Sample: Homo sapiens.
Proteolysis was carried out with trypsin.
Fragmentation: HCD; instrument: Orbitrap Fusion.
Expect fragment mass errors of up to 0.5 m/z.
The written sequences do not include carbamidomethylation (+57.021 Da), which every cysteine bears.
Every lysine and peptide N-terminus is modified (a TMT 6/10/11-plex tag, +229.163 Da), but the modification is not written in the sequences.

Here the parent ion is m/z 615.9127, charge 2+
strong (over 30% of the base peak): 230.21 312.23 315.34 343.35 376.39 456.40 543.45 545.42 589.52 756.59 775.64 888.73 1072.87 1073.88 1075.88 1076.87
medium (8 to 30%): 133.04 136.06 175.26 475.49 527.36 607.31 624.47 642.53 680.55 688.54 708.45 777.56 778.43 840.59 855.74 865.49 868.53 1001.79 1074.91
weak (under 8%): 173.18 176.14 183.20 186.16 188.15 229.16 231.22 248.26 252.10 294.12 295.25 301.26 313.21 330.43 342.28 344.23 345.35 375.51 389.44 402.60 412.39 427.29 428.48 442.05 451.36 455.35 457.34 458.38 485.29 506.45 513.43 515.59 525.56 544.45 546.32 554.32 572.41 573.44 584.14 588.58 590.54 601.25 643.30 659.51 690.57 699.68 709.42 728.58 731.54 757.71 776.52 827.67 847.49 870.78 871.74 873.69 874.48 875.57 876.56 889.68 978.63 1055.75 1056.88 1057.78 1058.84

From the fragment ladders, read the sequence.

The precursor at m/z 615.9127 with charge 2+ has a neutral mass of 1229.811 Da.

The y series is read from the C-terminus and starts from water plus a proton (19.018):
y1 376.39: +357.37 = K(+229.16)
y2 475.49: +99.10 = V
y3 589.52: +114.03 = N
y4 688.54: +99.02 = V
y5 775.64: +87.10 = S
y6 888.73: +113.09 = L/I
Intact peptide (MH+) less the final y ion: 342.09 = L/I with the terminal +229.16

Stepping through the b ions from the N-terminus, beginning from a proton (1.007):
b1 343.35: +342.34 = L/I with the terminal +229.16
b2 456.40: +113.05 = L/I
b3 543.45: +87.05 = S
b4 642.53: +99.08 = V
b5 756.59: +114.06 = N
b6 855.74: +99.15 = V
From the final b ion to the full peptide (MH+, water subtracted): 357.07 = K(+229.16)

The spectrum is assigned to ILSVNVK, calculated mass 1229.811 Da. These steps cannot tell L from I.

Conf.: 0.99
Peak identities: y6 (888.73), b1 (343.35), y5 (775.64), y1 (376.39), a1 (315.34), y3 (589.52), b5 (756.59), b3 (543.45), b2 (456.40), b6 (855.74), b4 (642.53), y2 (475.49), y4 (688.54), precursor-H2O++ (607.31), b4-H2O (624.47), y2-NH3 (458.38), a2 (428.48), b5 isotope (757.71), b3-H2O (525.56), a6 (827.67), a5 (728.58), b3 isotope (544.45), y3 isotope (590.54), b2 isotope (457.34), y6 isotope (889.68), y5 isotope (776.52)